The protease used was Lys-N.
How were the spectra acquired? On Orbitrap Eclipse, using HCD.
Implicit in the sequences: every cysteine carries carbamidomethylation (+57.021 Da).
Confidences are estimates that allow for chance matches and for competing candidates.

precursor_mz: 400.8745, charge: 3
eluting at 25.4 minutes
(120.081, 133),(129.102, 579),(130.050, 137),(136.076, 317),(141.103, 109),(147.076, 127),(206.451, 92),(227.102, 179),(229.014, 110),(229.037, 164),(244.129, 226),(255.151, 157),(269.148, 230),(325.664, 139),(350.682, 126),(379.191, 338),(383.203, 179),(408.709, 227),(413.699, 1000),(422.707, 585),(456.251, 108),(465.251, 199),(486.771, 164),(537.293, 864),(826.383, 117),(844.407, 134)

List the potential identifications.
{"ARTAHYGSLPQ": "99%"}

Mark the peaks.
130.050 = y1-NH3+, 136.076 = imm Y, 147.076 = y1+, 227.102 = y2-NH3+, 244.129 = y2+, 269.148 = b5++, 350.682 = b6++, 379.191 = b7++, 383.203 = b4-NH3+, 413.699 = b8-H2O++, 422.707 = b8++, 537.293 = b5+, 844.407 = b8+

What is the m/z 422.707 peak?
Ion b8++ is the peak at m/z 422.707: the first 8 residues (ARTAHYGS), charge 2+.

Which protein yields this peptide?
Myelin basic protein (MBP, P02686), residues 198 to 208.

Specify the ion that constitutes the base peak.
Ion b8-H2O++ is the peak at m/z 413.699: the first 8 residues (ARTAHYGS), charge 2+ after loss of water.